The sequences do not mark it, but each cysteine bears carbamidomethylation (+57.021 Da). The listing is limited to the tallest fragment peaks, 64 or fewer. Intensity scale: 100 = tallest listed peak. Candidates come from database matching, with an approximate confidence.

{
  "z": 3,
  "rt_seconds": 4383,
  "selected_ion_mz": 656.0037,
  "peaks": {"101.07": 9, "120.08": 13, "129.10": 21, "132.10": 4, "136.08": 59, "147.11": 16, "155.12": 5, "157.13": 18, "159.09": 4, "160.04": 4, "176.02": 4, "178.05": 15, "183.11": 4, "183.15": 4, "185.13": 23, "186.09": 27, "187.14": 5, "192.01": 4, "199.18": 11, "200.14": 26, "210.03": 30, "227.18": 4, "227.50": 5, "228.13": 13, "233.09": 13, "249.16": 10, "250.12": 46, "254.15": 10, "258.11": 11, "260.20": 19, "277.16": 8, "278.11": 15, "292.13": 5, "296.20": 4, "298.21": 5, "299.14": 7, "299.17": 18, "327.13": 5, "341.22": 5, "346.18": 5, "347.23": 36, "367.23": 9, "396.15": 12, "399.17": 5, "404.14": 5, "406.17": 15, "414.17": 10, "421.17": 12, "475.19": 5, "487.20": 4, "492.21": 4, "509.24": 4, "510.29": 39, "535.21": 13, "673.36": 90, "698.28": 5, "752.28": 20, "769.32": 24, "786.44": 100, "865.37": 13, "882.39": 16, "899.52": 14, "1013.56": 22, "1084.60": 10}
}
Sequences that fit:
- NYQEYALANIIYYSLK 0.99
Molecular formula: C93H136N20O27; Theoretical neutral mass: 1964.9884 Da; Precursor error: +0.5 ppm; Backbone bonds with an ion: 14 of 15; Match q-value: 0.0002
Ions assigned:
ion	m/z
Imm-Q	101.07
y1-H2O	129.10
Imm-Y	136.08
y1	147.11
AL-CO internal	157.13
AL internal	185.13
AN internal	186.09
II-CO internal	199.18
NI-CO internal	200.14
II internal	227.18
NI internal	228.13
IY-CO internal	249.16
a2	250.12
QE internal	258.11
y2	260.20
IY internal	277.16
b2	278.11
YQ internal	292.13
YY-CO internal	299.14
LAN internal	299.17
YY internal	327.13
NII internal	341.22
y3	347.23
YYS-H2O internal	396.15
b3	406.17
YYS internal	414.17
YQE internal	421.17
QEYA internal	492.21
y4	510.29
b4	535.21
y5	673.36
b5	698.28
b6-NH3	752.28
b6	769.32
y6	786.44
b7-NH3	865.37
b7	882.39
y7	899.52
y8	1013.56
y9	1084.60

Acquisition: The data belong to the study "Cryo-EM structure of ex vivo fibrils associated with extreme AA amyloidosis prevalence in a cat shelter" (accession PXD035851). Species: Felis catus. Experimental condition: strain: domestic short hair; material: kidney; health: AA amyloidosis with renal failure; setting: animal shelter. Cleaved with trypsin. Spectra were acquired by HCD fragmentation; the instrument was Q Exactive.